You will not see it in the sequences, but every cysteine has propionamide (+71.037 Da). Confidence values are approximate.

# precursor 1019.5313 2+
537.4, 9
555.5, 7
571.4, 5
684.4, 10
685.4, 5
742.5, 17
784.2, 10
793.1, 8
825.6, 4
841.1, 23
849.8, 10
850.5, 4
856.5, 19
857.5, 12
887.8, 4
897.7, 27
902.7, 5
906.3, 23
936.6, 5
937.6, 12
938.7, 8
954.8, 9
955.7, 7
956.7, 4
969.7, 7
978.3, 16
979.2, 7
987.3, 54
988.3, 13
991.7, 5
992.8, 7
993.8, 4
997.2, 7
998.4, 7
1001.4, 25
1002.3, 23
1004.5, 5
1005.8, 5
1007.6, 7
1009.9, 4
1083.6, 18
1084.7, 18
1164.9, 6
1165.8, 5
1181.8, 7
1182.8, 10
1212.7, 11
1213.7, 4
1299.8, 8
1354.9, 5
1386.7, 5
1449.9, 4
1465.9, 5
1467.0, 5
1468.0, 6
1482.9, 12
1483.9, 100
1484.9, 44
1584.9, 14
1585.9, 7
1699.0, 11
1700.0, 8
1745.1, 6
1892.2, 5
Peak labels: 571.4 is y4; 684.4 is y5 +L; 856.5 is y7 +GD; 969.7 is y8 +I; 1083.6 is y10 +GG; 1212.7 is y11 +Q[+0.9840]; 1299.8 is y12 +S; 1386.7 is y13 +S; 1483.9 is y14 +P; 742.5 is y14++; 1584.9 is y15 +T; 793.1 is y15++; 1699.0 is y16 +N; 555.5 is b5; 1182.8 is b12; 1354.9 is b14 +GD; 1468.0 is b15 +L; 1745.1 is b17 +YN; 1892.2 is b18 +F; 1465.9 is y14-H2O; 784.2 is y15-H2O++; 841.1 is y16-H2O++; 897.7 is y17-H2O++; 537.4 is b5-H2O; 937.6 is b9-H2O; 1449.9 is b15-H2O; 685.4 is y5 isotope; 857.5 is y7 isotope; 1213.7 is y11 isotope; 1467.0 is y14-H2O isotope; 1484.9 is y14 isotope; 1585.9 is y15 isotope; 1700.0 is y16 isotope
Match: ILINTPSSQ[+0.9840]GGIGDLYNFK, high
Calculated monoisotopic mass: 2037.0419 Da
Share of listed intensity explained: 58%
Bonds covered: 13 of 18
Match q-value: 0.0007
Source protein: Aldehyde-alcohol dehydrogenase (adhE1, Q184F6)
Protein positions: 397-415
Observed mass: 2037.048 Da
Stretches of unproven order: G13-D14, Y16-N17

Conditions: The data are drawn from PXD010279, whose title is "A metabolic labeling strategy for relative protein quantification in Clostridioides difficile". The sample was sourced from Clostridioides difficile 630. Recorded for this sample: strain: 630Δerm; material: cells; extract: cytosolic protein fraction; medium: brain heart infusion (BHI) complex medium; time: late exponential phase; internal standard: 15N-labelled cells grown on 15N-CDCM. Cleavage enzyme: trypsin. How were the spectra acquired? On LTQ Orbitrap Velos, using CID. Expect fragment mass errors of up to 0.5 m/z.